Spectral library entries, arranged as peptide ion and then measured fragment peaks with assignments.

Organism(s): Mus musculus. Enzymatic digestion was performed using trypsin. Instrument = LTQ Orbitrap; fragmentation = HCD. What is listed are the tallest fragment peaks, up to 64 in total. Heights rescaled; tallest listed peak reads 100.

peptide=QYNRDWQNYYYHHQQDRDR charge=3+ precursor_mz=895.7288
x 110.071; int 40; ion imm. H
x 112.051; int 59
x 129.102; int 9
x 136.062; int 16
x 136.076; int 55; ion imm. Y
x 148.526; int 6
x 148.533; int 17
x 148.541; int 26
x 148.550; int 29
x 148.558; int 18
x 148.565; int 6
x 148.574; int 6
x 152.057; int 42
x 175.119; int 100; ion y1
x 178.279; int 22
x 201.123; int 8
x 212.103; int 5
x 247.107; int 22
x 266.125; int 5; ion internal HQ
x 272.134; int 8; ion y2-18
x 290.146; int 5; ion y2
x 306.048; int 7
x 312.048; int 9
x 326.524; int 5
x 428.234; int 7; ion y3-18
x 477.727; int 6; ion y7^2+
x 515.226; int 38
x 532.251; int 8
x 537.253; int 6; ion y8-18^2+
x 537.748; int 7; ion y8-17^2+
x 544.738; int 9
x 626.263; int 6; ion b9-17^2+
x 626.373; int 19
x 677.299; int 16; ion b5
x 782.355; int 7
x 800.364; int 16; ion y6-17
x 851.405; int 25
x 864.033; int 7
x 875.709; int 6
x 884.051; int 8
x 884.383; int 19
x 889.721; int 8; ion parent-18^3+
x 890.055; int 24; ion parent-17^3+
x 937.421; int 6; ion y7-17
x 951.680; int 5
x 1005.446; int 7
x 1011.575; int 5
x 1062.456; int 5; ion y15^2+
x 1105.478; int 8; ion b8
x 1106.478; int 8; ion b8 M+1
x 1216.484; int 5
x 1220.051; int 6
x 1240.545; int 8; ion a9
x 1247.522; int 6; ion b18-17^2+
x 1256.026; int 5; ion b18^2+
x 1256.536; int 24
x 1268.548; int 7; ion b9
x 1403.601; int 8; ion a10
x 1404.617; int 9; ion a10 M+1
x 1431.603; int 6; ion b10
x 1566.680; int 9; ion a11
x 1567.672; int 16; ion a11 M+1
x 1594.647; int 7; ion b11
x 1731.720; int 15; ion b12
How sure: 99%

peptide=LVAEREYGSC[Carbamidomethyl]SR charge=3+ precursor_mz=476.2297
x 110.071; int 2
x 112.087; int 2; ion imm. R-17
x 129.102; int 3
x 133.043; int 2; ion imm. C(cam)
x 136.076; int 3; ion imm. Y
x 143.118; int 1
x 158.092; int 3; ion y1-17
x 173.092; int 4; ion internal AE-28
x 175.119; int 8; ion y1
x 185.165; int 36; ion a2
x 201.087; int 3; ion internal AE
x 213.160; int 6; ion b2
x 245.124; int 2; ion y2-17
x 251.114; int 1
x 262.151; int 2; ion y2
x 269.124; int 2
x 340.161; int 3
x 357.188; int 3; ion internal AER
x 365.645; int 5
x 371.648; int 2
x 380.651; int 7
x 381.147; int 2
x 386.656; int 4
x 387.148; int 2
x 393.659; int 3
x 395.661; int 14
x 401.661; int 7
x 402.664; int 8
x 408.668; int 4
x 410.666; int 27
x 414.669; int 2
x 417.674; int 8
x 422.182; int 2; ion y3
x 423.674; int 11
x 430.681; int 2
x 432.679; int 28
x 439.687; int 3
x 445.687; int 6
x 454.692; int 14
x 467.700; int 1
x 486.230; int 2; ion internal AERE
x 499.211; int 3; ion y8-17^2+
x 507.724; int 9; ion y8^2+
x 509.213; int 2; ion y4
x 566.235; int 11; ion y5
x 572.246; int 5; ion y9^2+
x 590.248; int 3
x 598.759; int 3; ion y10-18^2+
x 599.256; int 4; ion y10-17^2+
x 607.764; int 100; ion y10^2+
x 648.294; int 1; ion y11-18^2+
x 648.792; int 2; ion y11-17^2+
x 649.289; int 3
x 657.298; int 34; ion y11^2+
x 706.314; int 2
x 729.297; int 10; ion y6
x 793.347; int 3
x 840.331; int 2; ion y7-18
x 858.340; int 9; ion y7
x 925.380; int 1
x 997.416; int 3; ion y8-17
x 1012.415; int 2
x 1058.422; int 2
x 1126.463; int 2; ion y9-17
How sure: 99%